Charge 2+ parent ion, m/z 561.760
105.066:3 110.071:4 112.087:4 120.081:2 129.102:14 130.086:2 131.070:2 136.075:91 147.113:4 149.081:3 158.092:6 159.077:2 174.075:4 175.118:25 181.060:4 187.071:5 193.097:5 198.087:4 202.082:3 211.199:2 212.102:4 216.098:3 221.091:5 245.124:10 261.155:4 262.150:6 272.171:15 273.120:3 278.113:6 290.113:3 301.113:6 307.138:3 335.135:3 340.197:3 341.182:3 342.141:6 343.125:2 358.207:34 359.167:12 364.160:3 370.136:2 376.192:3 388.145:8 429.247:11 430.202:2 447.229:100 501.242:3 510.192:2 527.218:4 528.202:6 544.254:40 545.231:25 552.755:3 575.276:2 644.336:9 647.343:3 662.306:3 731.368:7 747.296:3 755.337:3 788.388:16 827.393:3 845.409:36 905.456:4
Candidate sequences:
* GGYGGSSQAPNK	very high
Modified residues: none
Calculated monoisotopic mass: 1121.5102 Da
Share of listed intensity explained: 41%
From protein: Ubiquitin-associated protein 2 (Ubap2, Q91VX2)
Protein positions: 996-1007
Species: Mus musculus
Measured neutral mass: 1121.505 Da
Stretches of unproven order: G1-Y3, S7-Q8
Peaks accounted for:
129.10  y1-H2O
130.09  y1-NH3
136.08  imm(Y)
147.11  y1
202.08  int. GGS
261.16  y2
278.11  b3
307.14  a4
335.14  b4
340.20  y3-H2O
341.18  y3-NH3
358.21  y3
429.25  y4
552.76  precursor-H2O^2
644.34  y6
731.37  y7
788.39  y8
827.39  y9-H2O
845.41  y9

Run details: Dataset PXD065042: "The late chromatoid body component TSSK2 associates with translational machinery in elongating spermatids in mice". Taxonomy: Mus musculus. Experimental condition: strain: C57BL/6; material: testis lysate; treatment: anti-TSSK2 immunoprecipitation; extract: co-immunoprecipitation on Protein G beads. Proteolysis: trypsin. Instrument: Q Exactive HF; fragmentation: HCD.